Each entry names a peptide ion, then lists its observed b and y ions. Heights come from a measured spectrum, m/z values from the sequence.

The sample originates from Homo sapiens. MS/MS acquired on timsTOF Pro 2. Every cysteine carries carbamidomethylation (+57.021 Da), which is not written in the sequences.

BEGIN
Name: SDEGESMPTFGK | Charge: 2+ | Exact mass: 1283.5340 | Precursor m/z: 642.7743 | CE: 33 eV
| m/z | Abundance | Annotation |
| ---: | ---: | ---: |
| 351.203 | 56 | y3 |
| 549.303 | 43 | y5 |
| 680.344 | 77 | y6 |
| 767.376 | 60 | y7 |
| 896.418 | 100 | y8 |
| 953.440 | 91 | y9 |
| 1082.482 | 63 | y10 |
| 1138.436 | 31 | b11 |
END

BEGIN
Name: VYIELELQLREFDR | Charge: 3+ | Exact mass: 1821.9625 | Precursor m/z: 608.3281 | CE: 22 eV
| m/z | Abundance | Annotation |
| ---: | ---: | ---: |
| 376.223 | 39 | b3 |
| 482.254 | 65 | y7++ |
| 538.796 | 100 | y8++ |
| 603.317 | 56 | y9++ |
| 618.350 | 45 | b5 |
| 724.381 | 73 | y11++ |
| 747.392 | 79 | b6 |
| 835.442 | 34 | y6 |
| 860.476 | 42 | b7 |
| 1076.585 | 31 | y8 |
END

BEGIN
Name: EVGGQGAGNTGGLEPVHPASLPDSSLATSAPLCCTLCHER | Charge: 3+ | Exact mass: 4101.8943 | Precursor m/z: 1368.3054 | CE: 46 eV
| m/z | Abundance | Annotation |
| ---: | ---: | ---: |
| 441.220 | 100 | y3 |
| 601.251 | 81 | y4 |
| 673.294 | 72 | y10++ |
| 770.343 | 55 | b9 |
| 838.371 | 39 | y14++ |
| 938.429 | 64 | y16++ |
| 1087.985 | 66 | y19++ |
| 1227.560 | 39 | b14 |
| 1340.617 | 76 | y24++ |
| 1345.581 | 24 | y10 |
| 1379.668 | 40 | b30++ |
| 1503.650 | 41 | y12 |
| 1564.751 | 82 | b33++ |
END

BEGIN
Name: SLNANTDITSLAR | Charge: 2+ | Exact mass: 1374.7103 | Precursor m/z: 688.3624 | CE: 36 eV
| m/z | Abundance | Annotation |
| ---: | ---: | ---: |
| 386.203 | 44 | b4 |
| 547.320 | 36 | y5 |
| 601.294 | 91 | b6 |
| 660.404 | 75 | y6 |
| 775.431 | 34 | y7 |
| 876.479 | 100 | y8 |
| 990.521 | 76 | y9 |
| 1061.559 | 8 | y10 |
| 1130.569 | 53 | b11 |
| 1175.601 | 62 | y11 |
END

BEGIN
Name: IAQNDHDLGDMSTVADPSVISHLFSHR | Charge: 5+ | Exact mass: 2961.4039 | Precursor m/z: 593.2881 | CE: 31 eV
| m/z | Abundance | Annotation |
| ---: | ---: | ---: |
| 540.241 | 69 | b10++ |
| 546.278 | 66 | y4 |
| 591.823 | 100 | y10++ |
| 605.761 | 49 | b11++ |
| 640.349 | 82 | y11++ |
| 659.362 | 72 | y5 |
| 697.862 | 76 | y12++ |
| 733.381 | 83 | y13++ |
| 782.915 | 69 | y14++ |
| 794.343 | 95 | b7 |
| 796.421 | 31 | y6 |
| 883.453 | 66 | y7 |
| 907.427 | 17 | b8 |
| 996.537 | 32 | y8 |
| 1079.475 | 47 | b10 |
| 1182.638 | 32 | y10 |
END